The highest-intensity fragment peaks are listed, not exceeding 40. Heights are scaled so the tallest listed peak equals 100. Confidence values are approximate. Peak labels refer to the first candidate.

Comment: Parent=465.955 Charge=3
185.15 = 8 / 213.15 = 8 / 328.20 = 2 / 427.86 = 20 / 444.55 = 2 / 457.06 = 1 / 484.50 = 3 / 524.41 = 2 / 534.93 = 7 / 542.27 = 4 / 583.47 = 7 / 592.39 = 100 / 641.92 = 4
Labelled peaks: 185.15 [a2] | 213.15 [b2] | 328.20 [b3] | 427.86 [y5 2+] | 484.50 [y6 2+] | 534.93 [y7 2+] | 542.27 [b5] | 583.47 [y8-H2O 2+] | 592.39 [y8 2+] | 641.92 [y9 2+]
Rank 1: LVDTLPQK[TMT6plex]PR
Confidence in the match: 99%
Close rivals: none close
Mods: a TMT 6/10/11-plex tag on K8
Formula: C60[13C]4H111N16[15N]O17
Backbone bonds with an ion: 5 of 9
Protein: Uteroglobin (SCGB1A1, P11684)
Position in protein: 65-74
Protein's organism: Homo sapiens
Stretches of unproven order: P6-R10

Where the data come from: Sample species: Homo sapiens. Conditions of this sample: material: bronchoalveolar lavage fluid supernatant; mixed groups: active TB pretreatment and end of treatment in one TMT set; extract: albumin and IgG depleted, C18 StageTip fractionated peptides; fraction: fraction 4. Peptides were produced with trypsin as the protease. Setup: Orbitrap Fusion Lumos, CID. Fragment m/z values are accurate only to about 0.5.